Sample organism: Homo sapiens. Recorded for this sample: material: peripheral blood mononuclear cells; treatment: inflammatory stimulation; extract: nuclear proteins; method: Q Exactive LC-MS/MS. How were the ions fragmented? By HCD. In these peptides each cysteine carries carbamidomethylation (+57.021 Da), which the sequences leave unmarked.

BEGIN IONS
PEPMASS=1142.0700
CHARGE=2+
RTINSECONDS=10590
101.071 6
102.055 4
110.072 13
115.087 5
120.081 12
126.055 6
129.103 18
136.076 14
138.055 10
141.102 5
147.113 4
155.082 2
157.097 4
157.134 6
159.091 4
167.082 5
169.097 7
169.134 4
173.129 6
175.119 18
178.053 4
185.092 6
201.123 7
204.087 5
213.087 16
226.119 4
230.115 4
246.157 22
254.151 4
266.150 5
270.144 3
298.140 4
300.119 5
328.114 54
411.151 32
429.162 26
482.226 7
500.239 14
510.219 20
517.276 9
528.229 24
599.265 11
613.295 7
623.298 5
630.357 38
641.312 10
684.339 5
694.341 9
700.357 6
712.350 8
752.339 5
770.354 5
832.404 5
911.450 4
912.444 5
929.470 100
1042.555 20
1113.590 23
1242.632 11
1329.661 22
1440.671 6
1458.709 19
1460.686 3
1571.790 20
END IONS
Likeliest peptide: ALPDDTVIESEALPSDIAAEAR (confidence 99%)
Mods: none | Formula: C97H159N25O38 | Calculated mass: 2282.1278 Da | Mass error: -1.0 ppm | Backbone bonds with an ion: 11 of 21 | Protein match: ATP-dependent RNA helicase DDX24 (DDX24, Q9GZR7) | Neutral mass: 2282.125 Da | Stretches of unproven order: A1-V7, P14-D16, A18-E20
Fragment assignments:
ion	m/z
y1	175.119
y2	246.157
y5	517.276
y6	630.357
y9	929.470
y10	1042.555
y11	1113.590
y12	1242.632
y13	1329.661
y14	1458.709
y15	1571.790
b7	712.350
y9-H2O	911.450
y9-NH3	912.444
b7-H2O	694.341
a2	157.134
int(PS-CO)	157.097
int(PS-H2O)	167.082
int(TV-CO)	173.129
int(PS)	185.092
int(TV)	201.123
int(PD)	213.087
int(PSD)	300.119
int(PDD)	328.114
int(PDDT)	429.162
int(PDDTV)	528.229
int(PDDTVI)	641.312
E immonium	102.055